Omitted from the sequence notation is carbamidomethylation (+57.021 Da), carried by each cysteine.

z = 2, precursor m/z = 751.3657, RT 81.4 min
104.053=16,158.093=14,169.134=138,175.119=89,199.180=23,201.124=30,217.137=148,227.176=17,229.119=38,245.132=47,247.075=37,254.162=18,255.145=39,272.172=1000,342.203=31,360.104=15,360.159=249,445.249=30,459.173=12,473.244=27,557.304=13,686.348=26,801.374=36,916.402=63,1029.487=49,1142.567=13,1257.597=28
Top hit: IMDLLDDEVADPR
Match probability: 0.99
Mods: none
Calculated mass: 1500.7130 Da
Matched intensity: 94%
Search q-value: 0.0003
Neutral mass: 1500.717 Da
Residues the ladder does not order: I1-M2, V9-D11
Peaks accounted for: y(1) at 175.119; y(2) at 272.172; y(5) at 557.304; y(6) at 686.348; y(7) at 801.374; y(8) at 916.402; y(9) at 1029.487; y(10) at 1142.567; y(11) at 1257.597; b(2) at 245.132; b(3) at 360.159; b(4) at 473.244; y(1)-NH3 at 158.093; y(2)-H2O at 254.162; y(2)-NH3 at 255.145; a(2) at 217.137; a(4) at 445.249; internal-LL-CO at 199.180; internal-DL-CO at 201.124; internal-LL at 227.176; internal-DL at 229.119; internal-MD at 247.075; internal-DLL at 342.203; internal-DDE at 360.104; internal-DDEV at 459.173; immonium M at 104.053

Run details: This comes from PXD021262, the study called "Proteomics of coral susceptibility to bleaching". Experimental condition: organism: Montipora capitata; material: coral tissue and skeletal matrix. Protein cleavage by trypsin. Mass spectrometer: Q Exactive. Fragmentation method: HCD.